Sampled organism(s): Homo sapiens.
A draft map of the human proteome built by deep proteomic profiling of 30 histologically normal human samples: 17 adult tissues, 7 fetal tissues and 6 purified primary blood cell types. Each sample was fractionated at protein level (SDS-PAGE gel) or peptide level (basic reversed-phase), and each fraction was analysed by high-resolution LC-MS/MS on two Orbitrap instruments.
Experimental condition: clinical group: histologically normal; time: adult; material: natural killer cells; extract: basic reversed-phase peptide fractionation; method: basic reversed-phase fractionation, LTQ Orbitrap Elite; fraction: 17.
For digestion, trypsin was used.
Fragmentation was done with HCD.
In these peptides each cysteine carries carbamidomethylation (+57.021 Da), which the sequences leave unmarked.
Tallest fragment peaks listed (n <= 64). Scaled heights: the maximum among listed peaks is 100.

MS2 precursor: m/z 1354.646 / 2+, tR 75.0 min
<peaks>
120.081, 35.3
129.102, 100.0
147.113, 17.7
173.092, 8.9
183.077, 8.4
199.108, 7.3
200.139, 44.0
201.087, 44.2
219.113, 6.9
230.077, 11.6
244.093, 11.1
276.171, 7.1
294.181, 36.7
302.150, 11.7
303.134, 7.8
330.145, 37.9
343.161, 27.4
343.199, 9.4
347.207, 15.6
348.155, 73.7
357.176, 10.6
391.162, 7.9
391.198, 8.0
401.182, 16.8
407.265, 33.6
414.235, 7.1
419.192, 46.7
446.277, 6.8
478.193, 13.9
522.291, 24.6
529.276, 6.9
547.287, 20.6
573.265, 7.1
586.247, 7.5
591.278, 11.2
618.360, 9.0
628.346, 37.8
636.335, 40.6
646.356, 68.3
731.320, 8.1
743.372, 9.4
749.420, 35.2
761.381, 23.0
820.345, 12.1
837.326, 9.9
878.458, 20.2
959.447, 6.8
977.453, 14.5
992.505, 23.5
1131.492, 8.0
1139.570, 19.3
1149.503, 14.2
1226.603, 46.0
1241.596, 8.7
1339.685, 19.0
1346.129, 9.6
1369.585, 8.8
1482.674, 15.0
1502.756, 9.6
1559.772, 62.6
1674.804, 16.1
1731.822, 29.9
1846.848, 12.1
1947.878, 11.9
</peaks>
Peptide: EAFAKVDTDGN[Deamidated]GYISFNELNDLFK
Est. probability: 0.99
Chemical formula: C122H178N28O42 | Bonds covered: 22 of 23 | Organism: Homo sapiens | Neutral mass: 2707.277 Da
Matched peaks:
129.102: y1-H2O
348.155: b3
646.356: b6
1559.772: y13
419.192: b4
1226.603: y10
201.087: b2
200.139: internal AK
636.335: y5
330.145: b3-H2O
628.346: b6-H2O
294.181: y2
120.081: imm F
749.420: y6
407.265: y3
1731.822: y15
343.161: internal LND
522.291: y4
992.505: y8
761.381: b7
547.287: b5
878.458: y7
1139.570: y9
1339.685: y11
147.113: y1
401.182: b4-H2O
1674.804: y14
347.207: internal FAK
1482.674: b14
977.453: b9
1149.503: b11
478.193: internal SFNE
1846.848: y16
230.077: internal ND
244.093: internal NE
357.176: internal NEL
1346.129: p-NH3++
1502.756: y12
743.372: b7-H2O
343.199: internal KVD
618.360: a6
173.092: a2
1369.585: b13
183.077: b2-H2O
391.198: a4
1131.492: b11-H2O
391.162: internal FNE
414.235: internal AKVD
276.171: y2-H2O
529.276: b5-H2O
219.113: internal AF
959.447: b9-H2O
446.277: internal FAKV